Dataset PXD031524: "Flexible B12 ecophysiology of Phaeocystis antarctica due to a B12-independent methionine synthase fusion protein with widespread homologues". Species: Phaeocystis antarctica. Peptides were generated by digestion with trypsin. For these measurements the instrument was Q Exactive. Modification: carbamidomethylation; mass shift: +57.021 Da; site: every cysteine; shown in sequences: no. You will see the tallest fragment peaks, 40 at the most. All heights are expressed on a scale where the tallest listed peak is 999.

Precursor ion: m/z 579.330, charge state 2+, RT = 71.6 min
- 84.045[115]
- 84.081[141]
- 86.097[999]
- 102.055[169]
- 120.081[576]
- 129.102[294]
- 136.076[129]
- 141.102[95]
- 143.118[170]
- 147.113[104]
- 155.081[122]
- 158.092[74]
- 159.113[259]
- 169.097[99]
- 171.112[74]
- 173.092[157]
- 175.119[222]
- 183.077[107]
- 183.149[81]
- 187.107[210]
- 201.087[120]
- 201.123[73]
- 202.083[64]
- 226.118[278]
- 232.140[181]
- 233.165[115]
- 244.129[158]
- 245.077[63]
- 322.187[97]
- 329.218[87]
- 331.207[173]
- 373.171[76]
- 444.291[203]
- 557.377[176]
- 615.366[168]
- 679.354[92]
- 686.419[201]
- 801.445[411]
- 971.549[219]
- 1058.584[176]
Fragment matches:
84.05	immonium E-H2O
86.10	immonium L/I
102.06	immonium E
143.12	int(GL-CO)
158.09	y1-NH3
159.11	a2
169.10	b2-H2O
171.11	int(GL)
175.12	y1
187.11	b2
226.12	b3-H2O
232.14	y2
244.13	b3
245.08	int(DE)
331.21	y3
373.17	int(SGLD)
444.29	y4
557.38	y5
686.42	y6
801.45	y7
971.55	y9
1058.58	y10
ID: VSGLDEILVGR
Match probability: 99%
PTMs: none | Molecular formula: C50H88N14O17 | Theoretical neutral mass: 1156.6452 Da | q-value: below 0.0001 | Source protein: Semialdehyde dehydrogenase dimerisation domain-containing protein (PANT1444_LOCUS19412, A0A6T7TWS6) | Organism: Phaeocystis antarctica | Order not shown by the fragments: none